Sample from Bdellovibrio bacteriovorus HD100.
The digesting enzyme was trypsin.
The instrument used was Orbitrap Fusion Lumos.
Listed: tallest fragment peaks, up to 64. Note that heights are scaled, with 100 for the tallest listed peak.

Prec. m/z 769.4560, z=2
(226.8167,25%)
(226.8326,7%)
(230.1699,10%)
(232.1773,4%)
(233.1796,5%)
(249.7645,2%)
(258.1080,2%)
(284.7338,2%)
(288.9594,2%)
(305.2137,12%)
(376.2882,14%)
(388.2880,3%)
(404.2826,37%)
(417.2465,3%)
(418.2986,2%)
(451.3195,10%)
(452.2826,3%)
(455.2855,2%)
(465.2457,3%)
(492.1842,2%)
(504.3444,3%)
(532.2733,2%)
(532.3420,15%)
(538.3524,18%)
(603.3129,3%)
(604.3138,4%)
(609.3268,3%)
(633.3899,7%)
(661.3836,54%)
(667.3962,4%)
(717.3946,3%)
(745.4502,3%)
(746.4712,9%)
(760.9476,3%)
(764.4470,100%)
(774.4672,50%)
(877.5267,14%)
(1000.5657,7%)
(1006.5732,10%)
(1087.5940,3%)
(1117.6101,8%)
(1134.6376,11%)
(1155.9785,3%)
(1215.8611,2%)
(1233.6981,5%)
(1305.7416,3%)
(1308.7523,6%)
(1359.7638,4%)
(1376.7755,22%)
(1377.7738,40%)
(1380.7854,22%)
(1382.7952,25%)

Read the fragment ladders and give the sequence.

The 2+ precursor ion, m/z 769.4560, has neutral mass 1536.897 Da.

The y series is read from the C-terminus and starts from water plus a proton (19.018):
y1 451.3195: +432.3017 = K(+304.21)
y2 538.3524: +87.0329 = S
y3 667.3962: +129.0438 = E
y4 764.4470: +97.0508 = P
y5 877.5267: +113.0797 = L/I
y6 1006.5732: +129.0465 = E
y7 1134.6376: +128.0644 = Q
What is left from the last y ion to MH+: 403.27 = V with the terminal +304.21

Starting from a proton (1.007), the b series reads from the N-terminus:
b1 404.2826: +403.2753 = V with the terminal +304.21
b2 532.3420: +128.0594 = Q
b3 661.3836: +129.0416 = E
b4 774.4672: +113.0836 = L/I
b6 1000.5657: +226.0985 = a gap (could be E + P, in either order)
b7 1087.5940: +87.0283 = S
What is left from the last b ion to MH+ less water: 432.30 = K(+304.21)

Matched to (tmtpro)-VQELPESK(tmtpro), 1536.901 Da calc. These steps cannot tell L from I.

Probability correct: 0.99
Ions assigned: y(4) = 764.4470 | b(3) = 661.3836 | b(4) = 774.4672 | b(1) = 404.2826 | y(2) = 538.3524 | b(2) = 532.3420 | a(1) = 376.2882 | y(5) = 877.5267 | intact tag = 305.2137 | y(7) = 1134.6376 | y(6) = 1006.5732 | y(1) = 451.3195 | a(4) = 746.4712 | y(7)-NH3 = 1117.6101 | a(3) = 633.3899 | b(6) = 1000.5657 | y(3) = 667.3962 | p-NH3^2 = 760.9476 | a(2) = 504.3444 | b(7) = 1087.5940 | int. QE = 258.1080